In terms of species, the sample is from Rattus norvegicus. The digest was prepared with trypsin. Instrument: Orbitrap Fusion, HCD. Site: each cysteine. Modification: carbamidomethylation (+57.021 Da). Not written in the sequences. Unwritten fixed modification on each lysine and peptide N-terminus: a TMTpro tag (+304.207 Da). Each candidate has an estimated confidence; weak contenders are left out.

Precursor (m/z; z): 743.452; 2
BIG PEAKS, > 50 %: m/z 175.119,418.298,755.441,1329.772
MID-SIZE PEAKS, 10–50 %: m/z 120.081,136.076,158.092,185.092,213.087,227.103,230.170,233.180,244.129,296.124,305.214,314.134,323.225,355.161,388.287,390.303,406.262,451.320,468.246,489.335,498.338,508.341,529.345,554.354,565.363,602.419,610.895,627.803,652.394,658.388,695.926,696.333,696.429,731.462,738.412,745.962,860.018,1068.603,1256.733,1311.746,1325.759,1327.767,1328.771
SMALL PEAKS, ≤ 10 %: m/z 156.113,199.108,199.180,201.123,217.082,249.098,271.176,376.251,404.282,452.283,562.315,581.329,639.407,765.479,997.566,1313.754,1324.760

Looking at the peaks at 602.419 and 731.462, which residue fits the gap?
gap=129.043; residue=glutamate (E); residue mass=129.043

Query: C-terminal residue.
R = arginine.

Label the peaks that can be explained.
158.092 y1-NH3, 175.119 y1, 271.176 y2-NH3, 305.214 whole tag, 355.161 PEQ internal, 390.303 a1, 418.298 b1, 468.246 PEQI internal, 489.335 b2, 529.345 y4, 581.329 PEQIL internal, 602.419 b3, 658.388 y5, 731.462 b4, 738.412 y6-NH3, 755.441 y6, 997.566 y8, 1068.603 y9

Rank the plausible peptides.
  IALEPEQILR: 0.99